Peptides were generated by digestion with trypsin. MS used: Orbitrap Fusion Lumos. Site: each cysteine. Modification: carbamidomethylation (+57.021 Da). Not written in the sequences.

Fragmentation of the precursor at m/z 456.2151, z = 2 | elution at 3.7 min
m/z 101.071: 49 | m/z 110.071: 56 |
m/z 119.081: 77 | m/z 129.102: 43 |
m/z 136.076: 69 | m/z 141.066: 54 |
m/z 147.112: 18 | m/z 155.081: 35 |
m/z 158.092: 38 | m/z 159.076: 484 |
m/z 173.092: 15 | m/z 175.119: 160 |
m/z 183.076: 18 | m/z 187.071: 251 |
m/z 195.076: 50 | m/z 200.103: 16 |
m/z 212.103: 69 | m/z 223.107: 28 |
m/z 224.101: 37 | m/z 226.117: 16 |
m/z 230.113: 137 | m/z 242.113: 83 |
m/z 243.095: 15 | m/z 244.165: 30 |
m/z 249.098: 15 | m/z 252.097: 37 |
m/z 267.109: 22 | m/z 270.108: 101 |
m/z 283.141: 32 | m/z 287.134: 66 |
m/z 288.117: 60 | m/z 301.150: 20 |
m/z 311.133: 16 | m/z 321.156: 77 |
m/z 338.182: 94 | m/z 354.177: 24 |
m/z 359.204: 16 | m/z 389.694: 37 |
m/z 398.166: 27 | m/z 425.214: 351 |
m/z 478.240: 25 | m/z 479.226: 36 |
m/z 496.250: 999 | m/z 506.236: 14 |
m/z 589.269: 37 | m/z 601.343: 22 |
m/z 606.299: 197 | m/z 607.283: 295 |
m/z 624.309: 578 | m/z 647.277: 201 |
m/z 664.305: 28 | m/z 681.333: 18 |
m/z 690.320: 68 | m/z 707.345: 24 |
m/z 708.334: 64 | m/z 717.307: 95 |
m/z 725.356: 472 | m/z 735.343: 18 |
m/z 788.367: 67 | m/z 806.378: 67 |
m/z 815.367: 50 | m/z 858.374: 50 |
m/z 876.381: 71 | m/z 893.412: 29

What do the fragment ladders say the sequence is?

The precursor's neutral mass is 910.416 Da, given m/z 456.2151 and charge 2+.

y fragments, read from the C-terminus, starting with one water and one proton (19.018):
y1 175.119: +156.101 = R
y2 338.182: +163.063 = Y
y3 425.214: +87.032 = S
y4 496.250: +71.036 = A
y5 624.309: +128.059 = Q
y6 725.356: +101.047 = T
Interval from the last y ion to the full peptide (MH+): 186.07 = perhaps W, or A + D, or E + G (order unknown)

b series from the N-terminal end, starting value H+ (1.007):
b? 187.071: +186.064 = perhaps W, or A + D, or E + G (order unknown)
b? 288.117: +101.046 = T

Sequence with mass gaps: <gap 186.064>TQASYR.

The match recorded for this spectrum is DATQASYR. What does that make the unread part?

DA weighs 186.064, for the gap of 186.064.
Peptide mass: 910.414 Da (calculated).

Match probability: 99%
Fragment ions:
101.071,immonium Q
136.076,immonium Y
155.081,int(AT-H2O)
158.092,y1-NH3
159.076,a2
173.092,int(AT)
175.119,y1
187.071,b2
200.103,int(QA)
212.103,int(TQ-H2O)
230.113,int(TQ)
270.108,b3-H2O
283.141,int(ATQ-H2O)
287.134,int(QAS)
288.117,b3
301.150,int(ATQ)
321.156,y2-NH3
338.182,y2
354.177,y6-H2O++
389.694,y7-H2O++
398.166,b4-H2O
425.214,y3
478.240,y4-H2O
479.226,y4-NH3
496.250,y4
606.299,y5-H2O
607.283,y5-NH3
624.309,y5
707.345,y6-H2O
708.334,y6-NH3
725.356,y6